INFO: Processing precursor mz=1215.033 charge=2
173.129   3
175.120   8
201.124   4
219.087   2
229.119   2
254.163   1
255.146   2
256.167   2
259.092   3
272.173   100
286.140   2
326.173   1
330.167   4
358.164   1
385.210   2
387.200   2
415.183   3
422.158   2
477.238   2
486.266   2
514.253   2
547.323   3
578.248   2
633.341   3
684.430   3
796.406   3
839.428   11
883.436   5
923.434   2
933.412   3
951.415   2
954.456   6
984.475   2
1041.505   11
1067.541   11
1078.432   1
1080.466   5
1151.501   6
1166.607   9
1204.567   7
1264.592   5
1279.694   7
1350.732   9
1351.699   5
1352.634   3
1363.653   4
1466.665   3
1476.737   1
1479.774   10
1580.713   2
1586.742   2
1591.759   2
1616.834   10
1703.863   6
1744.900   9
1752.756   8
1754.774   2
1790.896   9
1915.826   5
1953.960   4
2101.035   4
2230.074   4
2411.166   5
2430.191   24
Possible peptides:
1. VGVEEYGDNDFYGTSYFVDPR, 99%
Elemental formula: C110H149N25O38
Share of listed intensity explained: 48%
Bond coverage: 17 of 20
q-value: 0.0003
From protein: N-carbamoyl-D-amino acid hydrolase (SRIMR7_07420, A0ABY3YWE5)
Residues: 215-235
Protein's organism: Streptomyces rimosus
Measured neutral mass: 2428.051 Da
Order not fixed by the main ion series: V1-V3, G7-D8
Peaks accounted for: y1 (175.120); int VE-CO (201.124); int VE (229.119); y2-H2O (254.163); y2-NH3 (255.146); b3 (256.167); int EE (259.092); y2 (272.173); int GVE (286.140); int VEE (358.164); b4 (385.210); y3 (387.200); int GVEE (415.183); int EEY (422.158); y4 (486.266); b5 (514.253); y5 (633.341); y6 (796.406); y7 (883.436); y8 (984.475); y9 (1041.505); b10 (1078.432); y10 (1204.567); y12 (1466.665); y13 (1580.713); y15 (1752.756); y16 (1915.826)

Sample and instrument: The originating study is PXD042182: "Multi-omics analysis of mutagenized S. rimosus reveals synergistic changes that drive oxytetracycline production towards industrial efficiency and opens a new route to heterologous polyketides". The sample material stems from Streptomyces rimosus subsp. rimosus. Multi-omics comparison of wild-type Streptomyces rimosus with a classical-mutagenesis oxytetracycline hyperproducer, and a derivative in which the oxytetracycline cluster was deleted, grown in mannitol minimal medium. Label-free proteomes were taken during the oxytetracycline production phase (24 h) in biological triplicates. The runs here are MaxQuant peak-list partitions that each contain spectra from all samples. Protease: trypsin. Measured on Q Exactive HF. The software merged each recognised isotope cluster into one peak at charge 1.